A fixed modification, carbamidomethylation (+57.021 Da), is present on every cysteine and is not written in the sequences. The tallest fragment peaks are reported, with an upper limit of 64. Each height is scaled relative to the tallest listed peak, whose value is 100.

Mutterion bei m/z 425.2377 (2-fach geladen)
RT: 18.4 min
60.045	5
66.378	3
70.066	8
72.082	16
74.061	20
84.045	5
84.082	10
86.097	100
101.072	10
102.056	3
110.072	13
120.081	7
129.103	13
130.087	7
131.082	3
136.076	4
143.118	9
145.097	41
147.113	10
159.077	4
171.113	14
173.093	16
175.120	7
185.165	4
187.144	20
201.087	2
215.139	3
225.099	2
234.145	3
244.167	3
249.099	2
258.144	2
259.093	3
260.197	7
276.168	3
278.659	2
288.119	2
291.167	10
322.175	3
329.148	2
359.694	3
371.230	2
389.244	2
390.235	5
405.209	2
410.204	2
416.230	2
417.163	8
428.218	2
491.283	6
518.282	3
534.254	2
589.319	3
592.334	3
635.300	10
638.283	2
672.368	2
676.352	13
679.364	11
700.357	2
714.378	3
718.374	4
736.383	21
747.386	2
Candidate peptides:
1. LGSTTVGSK: near certain
Chemical formula: C35H64N10O14
Calculated monoisotopic mass: 848.4603 Da
Precursor error: +0.6 ppm
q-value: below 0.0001
Protein match: Serine/threonine-protein kinase MARK1 (Mark1, Q8VHJ5)
Species: Mus musculus
Measured neutral mass: 848.461 Da
Order not shown by the fragments: none
Assigned peaks:
60.045	5 [S immonium]
66.378	3 [?]
70.066	8 [?]
72.082	16 [V immonium]
74.061	20 [T immonium]
84.045	5 [?]
84.082	10 [K-NH3 immonium]
86.097	100 [L/I immonium]
101.072	10 [?]
102.056	3 [?]
110.072	13 [?]
120.081	7 [?]
129.103	13 [y1-H2O]
130.087	7 [y1-NH3]
131.082	3 [?]
136.076	4 [?]
143.118	9 [a2]
145.097	41 [?]
147.113	10 [y1]
159.077	4 [?]
171.113	14 [b2]
173.093	16 [?]
175.120	7 [?]
185.165	4 [?]
187.144	20 [?]
201.087	2 [?]
215.139	3 [?]
225.099	2 [?]
234.145	3 [y2]
244.167	3 [?]
249.099	2 [?]
258.144	2 [b3]
259.093	3 [?]
260.197	7 [?]
276.168	3 [?]
278.659	2 [?]
288.119	2 [?]
291.167	10 [y3]
322.175	3 [?]
329.148	2 [?]
359.694	3 [y8-H2O^2]
371.230	2 [?]
389.244	2 [?]
390.235	5 [y4]
405.209	2 [?]
410.204	2 [?]
416.230	2 [parent-H2O^2]
417.163	8 [?]
428.218	2 [?]
491.283	6 [y5]
518.282	3 [?]
534.254	2 [?]
589.319	3 [?]
592.334	3 [y6]
635.300	10 [?]
638.283	2 [?]
672.368	2 [?]
676.352	13 [?]
679.364	11 [y7]
700.357	2 [?]
714.378	3 [?]
718.374	4 [y8-H2O]
736.383	21 [y8]
747.386	2 [?]

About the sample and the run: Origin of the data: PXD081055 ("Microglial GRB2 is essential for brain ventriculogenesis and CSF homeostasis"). The biological material was derived from Mus musculus. Experimental condition: material: whole brain; genotype: wild type (Grb2 fl/fl control). The digestion used trypsin. How were the spectra acquired? On Q Exactive Plus, using HCD.